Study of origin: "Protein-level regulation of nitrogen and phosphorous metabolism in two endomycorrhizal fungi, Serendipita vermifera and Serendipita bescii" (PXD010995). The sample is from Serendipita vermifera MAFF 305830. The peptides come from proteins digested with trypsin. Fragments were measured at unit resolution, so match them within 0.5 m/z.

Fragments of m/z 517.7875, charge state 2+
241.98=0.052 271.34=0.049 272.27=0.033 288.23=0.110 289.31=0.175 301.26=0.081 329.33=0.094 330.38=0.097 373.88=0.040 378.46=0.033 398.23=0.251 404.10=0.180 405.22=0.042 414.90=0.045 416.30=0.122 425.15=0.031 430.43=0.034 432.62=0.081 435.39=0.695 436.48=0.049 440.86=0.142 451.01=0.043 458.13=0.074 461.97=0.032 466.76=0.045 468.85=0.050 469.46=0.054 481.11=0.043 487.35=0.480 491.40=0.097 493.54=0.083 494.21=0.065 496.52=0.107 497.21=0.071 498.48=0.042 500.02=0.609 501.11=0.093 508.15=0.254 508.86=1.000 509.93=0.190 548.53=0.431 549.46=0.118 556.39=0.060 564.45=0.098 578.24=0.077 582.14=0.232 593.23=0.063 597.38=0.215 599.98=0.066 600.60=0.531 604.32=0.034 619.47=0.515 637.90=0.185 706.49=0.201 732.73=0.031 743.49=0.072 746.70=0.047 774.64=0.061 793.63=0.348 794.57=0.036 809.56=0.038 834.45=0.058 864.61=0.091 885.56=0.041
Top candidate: GIASSALPYR - near certain, 99%
Mods: none | Elemental formula: C46H75N13O14 | Precursor error: +4.6 ppm | Cleavages seen: 6 of 9
Explained peaks:
241.98=0.052[unassigned] 271.34=0.049[unassigned] 272.27=0.033[unassigned] 288.23=0.110[unassigned] 289.31=0.175[unassigned] 301.26=0.081[a4] 329.33=0.094[b4] 330.38=0.097[unassigned] 373.88=0.040[unassigned] 378.46=0.033[unassigned] 398.23=0.251[b5-H2O] 404.10=0.180[unassigned] 405.22=0.042[unassigned] 414.90=0.045[unassigned] 416.30=0.122[b5] 425.15=0.031[unassigned] 430.43=0.034[unassigned] 432.62=0.081[unassigned] 435.39=0.695[y3] 436.48=0.049[y3 iso1] 440.86=0.142[unassigned] 451.01=0.043[unassigned] 458.13=0.074[unassigned] 461.97=0.032[unassigned] 466.76=0.045[unassigned] 468.85=0.050[unassigned] 469.46=0.054[b6-H2O] 481.11=0.043[unassigned] 487.35=0.480[b6] 491.40=0.097[unassigned] 493.54=0.083[unassigned] 494.21=0.065[unassigned] 496.52=0.107[unassigned] 497.21=0.071[unassigned] 498.48=0.042[unassigned] 500.02=0.609[unassigned] 501.11=0.093[unassigned] 508.15=0.254[unassigned] 508.86=1.000[p-H2O++] 509.93=0.190[unassigned] 548.53=0.431[y4] 549.46=0.118[y4 iso1] 556.39=0.060[unassigned] 564.45=0.098[unassigned] 578.24=0.077[unassigned] 582.14=0.232[unassigned] 593.23=0.063[unassigned] 597.38=0.215[unassigned] 599.98=0.066[unassigned] 600.60=0.531[b7] 604.32=0.034[unassigned] 619.47=0.515[y5] 637.90=0.185[unassigned] 706.49=0.201[y6] 732.73=0.031[unassigned] 743.49=0.072[unassigned] 746.70=0.047[unassigned] 774.64=0.061[unassigned] 793.63=0.348[y7] 794.57=0.036[y7 iso1] 809.56=0.038[unassigned] 834.45=0.058[unassigned] 864.61=0.091[y8] 885.56=0.041[unassigned]